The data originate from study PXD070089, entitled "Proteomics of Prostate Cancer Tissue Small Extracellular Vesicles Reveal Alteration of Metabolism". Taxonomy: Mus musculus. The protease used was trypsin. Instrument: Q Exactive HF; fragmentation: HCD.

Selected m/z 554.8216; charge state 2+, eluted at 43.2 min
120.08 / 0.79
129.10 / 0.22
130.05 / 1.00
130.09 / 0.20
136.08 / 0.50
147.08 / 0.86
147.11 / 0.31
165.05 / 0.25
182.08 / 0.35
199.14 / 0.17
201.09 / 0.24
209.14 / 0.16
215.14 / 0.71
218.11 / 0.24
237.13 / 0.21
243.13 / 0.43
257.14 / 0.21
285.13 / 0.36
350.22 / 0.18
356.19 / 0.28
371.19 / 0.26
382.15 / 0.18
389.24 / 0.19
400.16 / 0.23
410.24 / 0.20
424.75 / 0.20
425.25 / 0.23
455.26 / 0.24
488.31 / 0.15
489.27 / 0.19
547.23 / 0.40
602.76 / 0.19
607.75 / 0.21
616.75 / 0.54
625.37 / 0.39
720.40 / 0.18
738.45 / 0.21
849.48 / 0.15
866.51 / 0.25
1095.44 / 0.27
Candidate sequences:
- LEQIHVLEK | almost certain, 99%
Mods: none
Intensity explained: 36%
Cleavages seen: 6 of 8
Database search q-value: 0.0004
Observed mass: 1107.629 Da
Specificity: one end was not made by the enzyme
Interpreted peaks: y1-H2O at 129.10; y1-NH3 at 130.09; y1 at 147.11; a2 at 215.14; b2 at 243.13; internal IHV at 350.22; b3 at 371.19; y3 at 389.24; y7-H2O^2+ at 424.75; y7-NH3^2+ at 425.25; y4 at 488.31; y8-H2O^2+ at 489.27; y5 at 625.37; b6 at 720.40; y6 at 738.45; y7-NH3 at 849.48; y7 at 866.51